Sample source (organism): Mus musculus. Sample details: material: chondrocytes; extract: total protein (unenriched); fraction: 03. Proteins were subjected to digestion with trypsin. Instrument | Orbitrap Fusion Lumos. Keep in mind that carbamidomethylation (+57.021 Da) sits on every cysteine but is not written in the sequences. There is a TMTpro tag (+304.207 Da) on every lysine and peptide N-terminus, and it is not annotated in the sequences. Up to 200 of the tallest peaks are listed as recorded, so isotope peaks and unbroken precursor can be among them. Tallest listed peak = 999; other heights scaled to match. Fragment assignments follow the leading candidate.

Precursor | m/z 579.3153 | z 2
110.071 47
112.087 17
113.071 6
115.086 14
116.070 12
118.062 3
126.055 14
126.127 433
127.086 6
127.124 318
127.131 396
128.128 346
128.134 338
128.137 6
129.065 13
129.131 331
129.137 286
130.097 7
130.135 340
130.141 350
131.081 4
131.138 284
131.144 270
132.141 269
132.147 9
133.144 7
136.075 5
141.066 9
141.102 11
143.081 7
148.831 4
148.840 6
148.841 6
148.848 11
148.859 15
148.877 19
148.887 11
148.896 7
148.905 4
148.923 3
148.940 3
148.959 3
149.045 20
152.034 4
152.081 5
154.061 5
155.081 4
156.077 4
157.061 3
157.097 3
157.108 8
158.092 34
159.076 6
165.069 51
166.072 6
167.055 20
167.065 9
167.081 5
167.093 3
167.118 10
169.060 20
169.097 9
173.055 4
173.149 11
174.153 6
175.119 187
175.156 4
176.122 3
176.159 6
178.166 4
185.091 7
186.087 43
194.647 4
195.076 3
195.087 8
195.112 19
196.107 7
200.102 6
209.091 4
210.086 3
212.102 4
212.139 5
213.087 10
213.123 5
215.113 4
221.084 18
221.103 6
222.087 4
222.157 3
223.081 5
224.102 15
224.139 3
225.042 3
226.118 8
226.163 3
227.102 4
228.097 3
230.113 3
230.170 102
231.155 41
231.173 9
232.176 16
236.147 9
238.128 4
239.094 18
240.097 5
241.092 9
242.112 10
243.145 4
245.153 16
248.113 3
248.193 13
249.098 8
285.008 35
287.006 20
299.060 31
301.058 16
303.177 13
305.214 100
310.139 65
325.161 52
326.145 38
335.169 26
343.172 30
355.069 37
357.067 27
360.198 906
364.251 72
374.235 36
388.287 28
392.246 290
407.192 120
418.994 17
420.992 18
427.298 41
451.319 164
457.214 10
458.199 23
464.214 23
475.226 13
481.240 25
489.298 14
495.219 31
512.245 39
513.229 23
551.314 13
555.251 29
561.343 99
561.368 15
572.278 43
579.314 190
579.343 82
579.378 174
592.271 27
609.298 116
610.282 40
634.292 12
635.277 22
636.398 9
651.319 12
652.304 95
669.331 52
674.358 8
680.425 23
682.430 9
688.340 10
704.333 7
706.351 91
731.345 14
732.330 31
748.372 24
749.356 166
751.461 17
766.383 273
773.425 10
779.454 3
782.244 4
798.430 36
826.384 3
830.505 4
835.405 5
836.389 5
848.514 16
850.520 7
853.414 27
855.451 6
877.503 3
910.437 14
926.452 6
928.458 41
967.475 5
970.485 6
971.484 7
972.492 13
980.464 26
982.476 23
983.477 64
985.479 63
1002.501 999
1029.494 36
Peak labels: 175.119 is y(1), 303.177 is y(2), 360.198 is y(3), 475.226 is y(4), 572.278 is y(5), 669.331 is y(6), 335.169 is y(6)^2+, 766.383 is y(7), 392.246 is b(1), 489.298 is b(2), 798.430 is b(5), 855.451 is b(6), 157.108 is y(1)-H2O, 158.092 is y(1)-NH3, 343.172 is y(3)-NH3, 457.214 is y(4)-H2O, 458.199 is y(4)-NH3, 555.251 is y(5)-NH3, 651.319 is y(6)-H2O, 652.304 is y(6)-NH3, 748.372 is y(7)-H2O, 749.356 is y(7)-NH3, 364.251 is a(1), 579.314 is precursor^2+, 167.118 is internal PP-CO, 173.055 is internal DG, 185.091 is internal PD-CO, 186.087 is internal GQ, 195.112 is internal PP, 213.087 is internal PD, 310.139 is internal PPD, 407.192 is internal PPPD, 464.214 is internal PPPDG, 495.219 is internal PPDGQ, 592.271 is internal PPPDGQ, 112.087 is Imm-R-NH3, 305.214 is cleaved tag, 126.127 is reporter ion, 127.124 is reporter ion, 127.131 is reporter ion, 128.128 is reporter ion, 128.134 is reporter ion, 128.137 is reporter ion, 129.131 is reporter ion, 129.137 is reporter ion, 130.135 is reporter ion, 130.141 is reporter ion, 131.138 is reporter ion, 131.144 is reporter ion, 132.141 is reporter ion, 132.147 is reporter ion, 133.144 is reporter ion, 176.122 is y(1) iso1
Putative IDs:
* SPPPDGQR (confidence 0.99)
Mods: only the fixed ones; Monoisotopic mass: 1156.6161 Da; Explained intensity: 66%; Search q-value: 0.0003; From protein: Sorting nexin-21 (Snx21, Q3UR97); Neutral mass: 1156.616 Da